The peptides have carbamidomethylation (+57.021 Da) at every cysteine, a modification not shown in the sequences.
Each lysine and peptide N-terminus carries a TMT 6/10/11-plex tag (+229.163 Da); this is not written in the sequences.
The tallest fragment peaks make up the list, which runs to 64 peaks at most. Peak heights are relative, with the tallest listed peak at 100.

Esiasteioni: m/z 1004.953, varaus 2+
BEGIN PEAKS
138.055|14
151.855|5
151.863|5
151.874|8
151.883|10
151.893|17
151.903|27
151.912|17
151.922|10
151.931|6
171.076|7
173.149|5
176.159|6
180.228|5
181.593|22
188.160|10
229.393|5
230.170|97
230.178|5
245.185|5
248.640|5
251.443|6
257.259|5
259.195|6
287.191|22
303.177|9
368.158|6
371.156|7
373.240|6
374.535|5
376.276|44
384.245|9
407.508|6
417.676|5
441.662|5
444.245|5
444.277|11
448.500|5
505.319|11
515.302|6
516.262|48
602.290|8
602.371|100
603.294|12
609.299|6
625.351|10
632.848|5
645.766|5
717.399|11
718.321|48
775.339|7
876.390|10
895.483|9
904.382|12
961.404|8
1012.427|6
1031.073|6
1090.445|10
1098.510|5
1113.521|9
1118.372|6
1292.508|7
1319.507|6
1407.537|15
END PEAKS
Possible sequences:
  GNDSDGEGESDDPEK	0.99
Molecular formula: C74[13C]8H127N19[15N]2O37
Theoretical neutral mass: 2007.8911 Da
Share of listed intensity explained: 57%
Observed mass: 2007.891 Da
Interpreted peaks:
mz,ion
230.170,cleaved tag
259.195,a1+
287.191,b1+
373.240,a2+
376.276,y1+
505.319,y2+
516.262,b3+
602.371,y3+
603.294,b4+
717.399,y4+
718.321,b5+
775.339,b6+
876.390,a7+
904.382,b7+
961.404,b8+
1090.445,b9+
1292.508,b11+
1407.537,b12+

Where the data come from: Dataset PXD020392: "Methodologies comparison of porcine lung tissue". Sampled organism(s): Sus scrofa domesticus. Experimental condition: material: lung tissue; tmt mix: control and hydrogen sulfide inhalation lung samples; fraction: fraction 4. The protein sample was treated with trypsin for digestion. MS instrument: Orbitrap Fusion Lumos | fragmentation: HCD.